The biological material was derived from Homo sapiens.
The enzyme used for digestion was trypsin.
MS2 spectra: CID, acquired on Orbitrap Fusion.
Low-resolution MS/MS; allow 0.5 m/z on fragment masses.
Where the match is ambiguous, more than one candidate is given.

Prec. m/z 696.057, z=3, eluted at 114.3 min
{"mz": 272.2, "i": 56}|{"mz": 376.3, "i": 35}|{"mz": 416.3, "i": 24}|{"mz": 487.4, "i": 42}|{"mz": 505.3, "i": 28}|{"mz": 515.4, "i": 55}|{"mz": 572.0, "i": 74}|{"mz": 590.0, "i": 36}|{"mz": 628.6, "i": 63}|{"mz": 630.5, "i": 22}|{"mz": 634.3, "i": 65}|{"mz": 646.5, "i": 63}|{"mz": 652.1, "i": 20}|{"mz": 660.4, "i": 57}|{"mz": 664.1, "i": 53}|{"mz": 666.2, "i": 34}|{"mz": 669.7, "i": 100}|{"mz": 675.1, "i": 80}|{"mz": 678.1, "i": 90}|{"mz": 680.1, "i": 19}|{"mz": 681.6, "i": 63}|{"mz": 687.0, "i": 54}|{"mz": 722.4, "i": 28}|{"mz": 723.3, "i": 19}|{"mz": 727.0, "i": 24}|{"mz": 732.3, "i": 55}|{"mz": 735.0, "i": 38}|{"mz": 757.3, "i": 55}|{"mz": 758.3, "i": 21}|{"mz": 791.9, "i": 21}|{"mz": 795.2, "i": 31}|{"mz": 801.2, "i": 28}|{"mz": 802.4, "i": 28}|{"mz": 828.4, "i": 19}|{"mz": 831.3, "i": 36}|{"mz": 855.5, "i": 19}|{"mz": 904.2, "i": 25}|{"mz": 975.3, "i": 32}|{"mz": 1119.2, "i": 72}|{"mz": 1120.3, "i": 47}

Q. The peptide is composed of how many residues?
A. It contains 14 residues.

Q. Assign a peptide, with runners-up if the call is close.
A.
1) (tmt)-SAYDEPHLLVNIEK(tmt)	very high, 99%

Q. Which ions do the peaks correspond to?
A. 678.1 b10++; 572.0 b8++; 646.5 y9++; 628.6 b9++; 515.4 b7++; 732.3 y4; 735.0 b11++; 831.3 y5; 376.3 y1; 666.2 b4; 795.2 b5; 505.3 y2; 416.3 y5++; 791.9 b12++

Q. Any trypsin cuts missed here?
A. Missed sites: 0.